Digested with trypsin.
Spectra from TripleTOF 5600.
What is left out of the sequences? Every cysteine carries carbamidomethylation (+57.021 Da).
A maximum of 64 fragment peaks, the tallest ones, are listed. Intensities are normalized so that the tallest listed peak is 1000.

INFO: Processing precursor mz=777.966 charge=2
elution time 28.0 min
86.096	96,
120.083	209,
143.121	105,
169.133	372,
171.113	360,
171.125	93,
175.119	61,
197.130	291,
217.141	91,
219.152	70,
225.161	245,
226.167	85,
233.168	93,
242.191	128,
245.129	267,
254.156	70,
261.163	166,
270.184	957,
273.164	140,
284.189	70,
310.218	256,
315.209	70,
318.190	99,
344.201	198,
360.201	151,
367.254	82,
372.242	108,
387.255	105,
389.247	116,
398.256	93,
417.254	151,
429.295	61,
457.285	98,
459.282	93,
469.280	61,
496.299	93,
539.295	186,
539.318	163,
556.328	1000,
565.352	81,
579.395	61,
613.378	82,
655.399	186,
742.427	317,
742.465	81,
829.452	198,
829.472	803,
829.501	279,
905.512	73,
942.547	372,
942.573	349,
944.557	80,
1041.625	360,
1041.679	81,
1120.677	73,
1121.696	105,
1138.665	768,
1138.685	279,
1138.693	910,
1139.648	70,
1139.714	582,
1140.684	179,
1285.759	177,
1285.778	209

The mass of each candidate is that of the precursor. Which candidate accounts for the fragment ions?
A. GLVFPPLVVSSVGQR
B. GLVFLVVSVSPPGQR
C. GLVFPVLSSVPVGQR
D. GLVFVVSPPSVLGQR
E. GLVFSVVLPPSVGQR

C, peptide GLVFPVLSSVPVGQR. Number of matched b and y ions: 10 for A, 7 for B, 15 for C, 7 for D and 8 for E.

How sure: very high
Matched peaks: 175.119 [y1], 360.201 [y3], 459.282 [y4], 556.328 [y5], 655.399 [y6], 742.427 [y7], 829.452 [y8], 942.547 [y9], 1041.625 [y10], 1138.665 [y11], 1285.759 [y12], 171.113 [b2], 270.184 [b3], 417.254 [b4], 613.378 [b6], 539.295 [y5-17], 1120.677 [y11-18], 496.299 [b5-18], 143.121 [a2], 242.191 [a3], 169.133 [internal-PV-28], 197.130 [internal-PV], 245.129 [internal-FP], 254.156 [internal-PVG], 310.218 [internal-PVL], 344.201 [internal-VFP], 457.285 [internal-LVFP], 86.096 [imm(L/I)], 120.083 [imm(F)]